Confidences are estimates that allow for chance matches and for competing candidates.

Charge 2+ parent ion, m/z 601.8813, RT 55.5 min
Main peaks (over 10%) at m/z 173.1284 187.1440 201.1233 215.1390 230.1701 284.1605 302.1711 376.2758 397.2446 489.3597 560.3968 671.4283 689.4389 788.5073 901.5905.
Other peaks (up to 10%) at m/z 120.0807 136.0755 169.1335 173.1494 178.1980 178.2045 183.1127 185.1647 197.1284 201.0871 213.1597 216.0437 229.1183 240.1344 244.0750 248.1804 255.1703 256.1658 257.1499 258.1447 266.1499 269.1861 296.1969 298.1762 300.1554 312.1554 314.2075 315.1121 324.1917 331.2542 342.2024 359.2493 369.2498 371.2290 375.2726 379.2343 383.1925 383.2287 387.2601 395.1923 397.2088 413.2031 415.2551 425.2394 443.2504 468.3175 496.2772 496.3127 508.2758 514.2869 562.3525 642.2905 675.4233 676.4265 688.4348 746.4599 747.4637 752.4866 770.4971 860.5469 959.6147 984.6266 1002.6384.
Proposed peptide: TVTLVEAIK[TMT6plex] (near certain, 99%)
Modified residues: a TMT 6/10/11-plex tag on K9; Formula: C52[13C]4H100N11[15N]O16; Precursor error: -0.4 ppm; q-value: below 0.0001; Organism: Mus musculus; Neutral mass: 1201.748 Da; Order not fixed by the main ion series: T1-V2
Peak labels:
  689.4389 y4
  376.2758 y1
  560.3968 y3
  788.5073 y5
  489.3597 y2
  173.1284 a2
  284.1605 b3-H2O
  201.1233 b2
  302.1711 b3
  187.1440 internal-TL-CO
  215.1390 internal-TL
  230.1701 cleaved tag
  397.2446 b4-H2O
  671.4283 y4-H2O
  901.5905 y6
  1002.6384 y7
  229.1183 internal-VE
  314.2075 internal-VTL
  415.2551 b4
  185.1647 internal-LV-CO
  296.1969 internal-VTL-H2O
  300.1554 internal-VEA
  213.1597 internal-LV
  183.1127 b2-H2O
  197.1284 internal-TL-H2O
  387.2601 a4
  342.2024 internal-LVE
  496.3127 b5-H2O
  443.2504 internal-TLVE
  359.2493 y1-NH3
  201.0871 internal-EA
  770.4971 y5-H2O
  984.6266 y7-H2O
  324.1917 internal-LVE-H2O

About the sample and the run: Sample: Mus musculus. The sample: run type: fraction series; material: liver; genotype: Hlcs floxed; time: 24 h fasted; tmt mix: eGFP-injected control and iCre-injected Hlcs liver knockout; fraction: 13. For digestion, trypsin was used. MS instrument: Orbitrap Fusion Lumos | fragmentation: HCD.